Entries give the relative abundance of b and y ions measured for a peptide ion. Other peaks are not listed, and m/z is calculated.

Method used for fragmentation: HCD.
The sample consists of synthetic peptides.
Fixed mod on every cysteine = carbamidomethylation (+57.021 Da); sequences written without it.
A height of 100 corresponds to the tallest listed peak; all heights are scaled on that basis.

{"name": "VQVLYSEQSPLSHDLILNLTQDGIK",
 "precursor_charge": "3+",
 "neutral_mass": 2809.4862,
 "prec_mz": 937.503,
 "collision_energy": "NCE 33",
 "ms2": [[147.113,10,"y1"],[228.134,100,"b2"],[317.218,20,"y3"],[327.203,51,"b3"],[432.245,8,"y4"],[440.287,7,"b4"],[560.304,14,"y5"],[661.352,11,"y6"],[740.412,6,"y13++"],[774.436,4,"y7"],[888.479,12,"y8"],[888.996,6,"y16++"],[932.512,6,"y17++"],[996.542,3,"y18++"],[1001.563,13,"y9"],[1104.579,8,"y20++"],[1114.647,4,"y10"],[1186.111,5,"y21++"],[1342.758,6,"y12"],[1479.817,3,"y13"],[1566.849,4,"y14"]]}

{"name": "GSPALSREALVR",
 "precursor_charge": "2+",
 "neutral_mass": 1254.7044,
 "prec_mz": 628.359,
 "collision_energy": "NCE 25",
 "ms2": [[145.061,2,"b2"],[175.119,100,"y1"],[274.187,6,"y2"],[313.151,10,"b4"],[426.235,11,"b5"],[458.309,43,"y4"],[491.769,7,"b10++"],[541.304,5,"b11++"],[556.333,19,"y10++"],[587.351,6,"y5"],[669.368,10,"b7"],[798.410,29,"b8"],[869.448,5,"b9"],[982.532,13,"b10"],[1081.600,76,"b11"]]}

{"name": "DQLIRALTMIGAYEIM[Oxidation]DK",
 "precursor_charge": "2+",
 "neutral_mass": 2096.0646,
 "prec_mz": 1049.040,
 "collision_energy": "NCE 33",
 "ms2": [[147.113,49,"y1"],[244.093,29,"b2"],[262.140,75,"y2"],[357.177,26,"b3"],[409.175,100,"y3"],[522.259,52,"y4"],[578.331,8,"b10++"],[606.842,41,"b11++"],[626.362,28,"b5"],[642.361,30,"b12++"],[651.302,33,"y5"],[810.483,24,"b7"],[814.365,35,"y6"],[911.531,10,"b8"],[927.497,11,"y16++"],[942.424,45,"y8"],[991.526,79,"y17++"],[1042.571,60,"b9"],[1055.508,12,"y9"],[1155.655,77,"b10"],[1212.677,35,"b11"],[1283.714,72,"b12"],[1446.777,27,"b13"],[1575.820,59,"b14"],[1688.904,15,"b15"]]}

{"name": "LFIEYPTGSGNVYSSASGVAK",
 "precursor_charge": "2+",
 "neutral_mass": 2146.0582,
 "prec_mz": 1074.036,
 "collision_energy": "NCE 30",
 "ms2": [[147.113,4,"y1"],[218.150,10,"y2"],[261.160,100,"b2"],[317.218,2,"y3"],[374.240,36,"y4"],[374.244,36,"b3"],[461.272,11,"y5"],[503.286,35,"b4"],[532.309,6,"y6"],[619.341,10,"y7"],[666.350,7,"b5"],[692.839,1,"y15++"],[706.373,19,"y8"],[741.365,37,"y16++"],[763.403,1,"b6"],[822.897,17,"y17++"],[869.436,22,"y9"],[968.505,5,"y10"],[1008.504,2,"b9"],[1065.525,3,"b10"],[1082.548,3,"y11"],[1139.569,10,"y12"],[1226.601,7,"y13"],[1283.623,12,"y14"],[1384.670,10,"y15"],[1481.723,85,"y16"],[1644.786,9,"y17"],[1773.829,4,"y18"],[1773.833,4,"b17"],[1886.913,1,"y19"]]}

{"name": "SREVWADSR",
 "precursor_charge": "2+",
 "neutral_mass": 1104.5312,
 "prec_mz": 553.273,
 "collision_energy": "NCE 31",
 "ms2": [[175.119,4,"y1"],[244.140,3,"b2"],[262.151,100,"y2"],[373.183,2,"b3"],[377.178,1,"y3"],[422.701,1,"b7++"],[448.215,2,"y4"],[472.251,2,"b4"],[509.757,1,"y8++"],[634.294,6,"y5"],[658.331,3,"b5"],[729.368,3,"b6"],[733.363,4,"y6"],[844.395,82,"b7"],[862.405,6,"y7"],[931.427,2,"b8"]]}